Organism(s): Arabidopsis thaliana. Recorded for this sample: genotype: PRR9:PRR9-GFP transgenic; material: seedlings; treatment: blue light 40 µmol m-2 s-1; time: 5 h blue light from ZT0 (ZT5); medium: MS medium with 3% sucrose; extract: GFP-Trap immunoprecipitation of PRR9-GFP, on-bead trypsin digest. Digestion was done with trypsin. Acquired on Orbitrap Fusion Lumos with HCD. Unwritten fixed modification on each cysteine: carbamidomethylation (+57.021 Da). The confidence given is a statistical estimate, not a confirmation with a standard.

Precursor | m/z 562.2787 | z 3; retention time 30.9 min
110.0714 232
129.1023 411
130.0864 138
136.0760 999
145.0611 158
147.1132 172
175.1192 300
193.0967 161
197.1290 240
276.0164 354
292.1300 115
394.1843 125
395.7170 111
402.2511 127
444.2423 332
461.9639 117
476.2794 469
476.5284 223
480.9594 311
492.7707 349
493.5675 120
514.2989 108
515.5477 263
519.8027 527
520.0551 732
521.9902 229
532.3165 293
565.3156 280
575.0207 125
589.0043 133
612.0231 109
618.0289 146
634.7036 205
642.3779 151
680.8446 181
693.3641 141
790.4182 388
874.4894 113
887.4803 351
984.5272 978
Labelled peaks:
175.1192 → y(1)
402.2511 → y(3)
565.3156 → y(4)
693.3641 → y(5)
790.4182 → y(6)
395.7170 → y(6)^2
887.4803 → y(7)
444.2423 → y(7)^2
984.5272 → y(8)
492.7707 → y(8)^2
145.0611 → b(2)
680.8446 → y(11)-17^2
292.1300 → YQ internal
394.1843 → QQH internal
110.0714 → imm. H
136.0760 → imm. Y
Shortlist: {"SGYQQHPPPQYVQR": "secure"}
Modifications: none; Formula: C75H109N23O22; Theoretical neutral mass: 1683.8118 Da; Matched intensity: 47%; Bonds covered: 8 of 13; Precursor neutral mass: 1683.814 Da